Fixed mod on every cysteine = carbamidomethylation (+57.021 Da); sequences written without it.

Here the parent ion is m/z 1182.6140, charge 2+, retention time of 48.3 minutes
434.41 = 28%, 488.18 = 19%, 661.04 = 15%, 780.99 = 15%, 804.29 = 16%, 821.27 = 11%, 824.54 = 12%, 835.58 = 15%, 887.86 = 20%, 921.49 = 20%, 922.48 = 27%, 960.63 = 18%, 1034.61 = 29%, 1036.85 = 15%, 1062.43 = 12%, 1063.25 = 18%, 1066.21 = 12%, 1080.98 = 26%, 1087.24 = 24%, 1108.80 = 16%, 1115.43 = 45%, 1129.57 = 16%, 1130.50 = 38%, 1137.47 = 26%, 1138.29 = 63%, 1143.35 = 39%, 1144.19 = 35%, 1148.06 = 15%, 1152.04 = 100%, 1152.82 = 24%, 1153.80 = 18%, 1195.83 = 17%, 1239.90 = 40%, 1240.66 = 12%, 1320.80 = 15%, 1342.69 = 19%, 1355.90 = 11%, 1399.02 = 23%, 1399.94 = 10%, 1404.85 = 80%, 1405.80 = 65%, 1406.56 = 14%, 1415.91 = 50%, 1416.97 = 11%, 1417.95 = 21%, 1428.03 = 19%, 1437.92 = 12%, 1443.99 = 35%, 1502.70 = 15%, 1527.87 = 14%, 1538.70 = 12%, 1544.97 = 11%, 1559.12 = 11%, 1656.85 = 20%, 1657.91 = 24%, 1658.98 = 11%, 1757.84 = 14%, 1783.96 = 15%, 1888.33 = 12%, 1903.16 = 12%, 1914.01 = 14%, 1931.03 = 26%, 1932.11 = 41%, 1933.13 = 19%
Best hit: LKYGQTIRPICLPCTEGTTR (90%)
Modifications: only the fixed ones
Molecular formula: C101H170N30O31S2
Precursor mass error: +1.9 ppm
Explained intensity: 28%
Backbone bonds with an ion: 8 of 19
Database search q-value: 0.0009
Protein: Complement factor B (CFB, P00751)
Residues: 586-605
Species: Homo sapiens
Neutral mass: 2363.213 Da
Fragment assignments:
- y4, 434.41
- y7, 824.54
- y8, 921.49
- y9, 1034.61
- y12, 1404.85
- y13++, 780.99
- y16, 1903.16
- y18++, 1062.43
- b8, 960.63
- b12, 1443.99
- b16, 1931.03
- y14-NH3, 1656.85
- b15-H2O, 1783.96
- b16-NH3, 1914.01
- y12 M+1, 1405.80
- y14-NH3 M+1, 1657.91

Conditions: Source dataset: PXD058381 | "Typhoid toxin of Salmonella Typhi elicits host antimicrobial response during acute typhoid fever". The sample was obtained from Homo sapiens. Conditions of this sample: material: blood plasma, immunodepleted of 14 abundant proteins. The proteins had been digested by trypsin. The fragmentation method was CID, and the measurements were made on LTQ Orbitrap Elite. Fragments were measured at unit resolution, so match them within 0.5 m/z.